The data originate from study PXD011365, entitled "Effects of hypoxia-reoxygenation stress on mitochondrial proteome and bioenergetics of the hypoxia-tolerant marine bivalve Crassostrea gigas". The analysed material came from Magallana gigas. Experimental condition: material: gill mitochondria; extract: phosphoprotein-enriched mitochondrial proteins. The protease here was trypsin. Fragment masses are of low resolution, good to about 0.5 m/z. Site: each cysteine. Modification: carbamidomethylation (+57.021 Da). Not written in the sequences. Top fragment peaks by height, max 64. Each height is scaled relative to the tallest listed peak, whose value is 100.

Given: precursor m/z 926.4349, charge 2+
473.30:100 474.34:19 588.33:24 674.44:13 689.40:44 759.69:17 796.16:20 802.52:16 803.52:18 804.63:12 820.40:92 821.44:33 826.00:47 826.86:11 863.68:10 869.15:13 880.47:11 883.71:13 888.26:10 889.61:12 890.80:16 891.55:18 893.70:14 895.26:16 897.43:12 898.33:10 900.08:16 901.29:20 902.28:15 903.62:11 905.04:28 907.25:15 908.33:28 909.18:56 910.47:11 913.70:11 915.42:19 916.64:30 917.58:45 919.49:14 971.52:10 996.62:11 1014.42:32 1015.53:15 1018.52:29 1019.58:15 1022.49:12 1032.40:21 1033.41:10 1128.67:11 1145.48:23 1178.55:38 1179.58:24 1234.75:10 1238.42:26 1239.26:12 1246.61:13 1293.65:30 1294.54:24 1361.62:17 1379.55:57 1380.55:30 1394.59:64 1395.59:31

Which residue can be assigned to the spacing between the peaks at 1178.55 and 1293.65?
The gap comes to 115.10. The residue that fits is aspartate (D), residue mass 115.03.

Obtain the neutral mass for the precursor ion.
1850.855 Da, found by subtracting 1.00728 from the m/z and multiplying the difference by 2.

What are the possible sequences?
WGTITDCVVMTDPQTK (prob. 0.99)

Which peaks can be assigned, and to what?
473.30 -> y(4)+, 820.40 -> y(7)+, 1394.59 -> y(12)+, 1379.55 -> b(12)+, 917.58 -> p-H2O++, 689.40 -> y(6)+, 1178.55 -> y(10)+, 821.44 -> y(7)+ M+1, 1014.42 -> b(9)-H2O+, 1395.59 -> y(12)+ M+1, 1293.65 -> y(11)+, 1380.55 -> b(12)+ M+1, 1018.52 -> y(9)+, 1294.54 -> y(11)+ M+1, 1179.58 -> y(10)+ M+1, 588.33 -> y(5)+, 1145.48 -> b(10)-H2O+, 1032.40 -> b(9)+, 915.42 -> b(8)-H2O+, 474.34 -> y(4)+ M+1, 1361.62 -> b(12)-H2O+, 1019.58 -> y(9)+ M+1, 1015.53 -> b(9)-H2O+ M+1, 919.49 -> y(8)+, 1246.61 -> b(11)-H2O+, 674.44 -> b(6)+, 1033.41 -> b(9)+ M+1